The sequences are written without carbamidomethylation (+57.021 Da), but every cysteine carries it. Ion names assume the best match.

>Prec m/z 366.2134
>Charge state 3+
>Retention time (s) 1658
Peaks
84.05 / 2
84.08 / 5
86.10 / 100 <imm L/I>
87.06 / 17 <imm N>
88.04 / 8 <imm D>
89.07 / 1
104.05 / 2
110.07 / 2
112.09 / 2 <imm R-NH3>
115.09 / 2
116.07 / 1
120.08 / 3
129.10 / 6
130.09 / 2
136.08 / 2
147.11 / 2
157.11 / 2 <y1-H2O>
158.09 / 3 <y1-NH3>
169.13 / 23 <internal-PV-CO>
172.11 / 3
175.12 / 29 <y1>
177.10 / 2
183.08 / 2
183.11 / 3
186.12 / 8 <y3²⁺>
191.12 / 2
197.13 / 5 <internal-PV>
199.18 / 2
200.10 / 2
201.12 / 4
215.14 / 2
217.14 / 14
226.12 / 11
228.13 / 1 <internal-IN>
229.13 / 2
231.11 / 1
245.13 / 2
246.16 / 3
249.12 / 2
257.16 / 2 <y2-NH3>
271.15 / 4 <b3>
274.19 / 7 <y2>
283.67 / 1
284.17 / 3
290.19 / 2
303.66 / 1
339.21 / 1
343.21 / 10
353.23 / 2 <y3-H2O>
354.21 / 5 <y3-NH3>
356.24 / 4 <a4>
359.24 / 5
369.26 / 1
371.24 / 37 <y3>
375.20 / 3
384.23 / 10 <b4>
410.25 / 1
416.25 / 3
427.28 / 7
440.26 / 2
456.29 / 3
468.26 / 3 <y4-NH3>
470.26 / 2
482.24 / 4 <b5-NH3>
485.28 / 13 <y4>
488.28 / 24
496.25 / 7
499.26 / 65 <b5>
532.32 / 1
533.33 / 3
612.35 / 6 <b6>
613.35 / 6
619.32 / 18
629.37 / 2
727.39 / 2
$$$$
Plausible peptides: {"RGGLDINPVR": "99%"}
Elemental formula: C46H81N17O14; Theoretical neutral mass: 1095.6149 Da; Explained intensity: 65%; Cleavages seen: 7 of 9; Observed mass: 1095.618 Da

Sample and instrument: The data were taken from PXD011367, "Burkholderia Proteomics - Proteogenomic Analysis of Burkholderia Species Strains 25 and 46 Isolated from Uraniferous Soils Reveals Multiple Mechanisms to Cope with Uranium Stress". Taxon: Burkholderia sp. H5.7(2011). Sample conditions: strain: SRS-46; genome: SAMN08567954; material: cells; treatment: untreated (no uranium); dose: 0 µM uranium; time: 1 day; medium: 4 M medium with 0.04% yeast extract. Proteolysis was carried out with trypsin. Run on Q Exactive.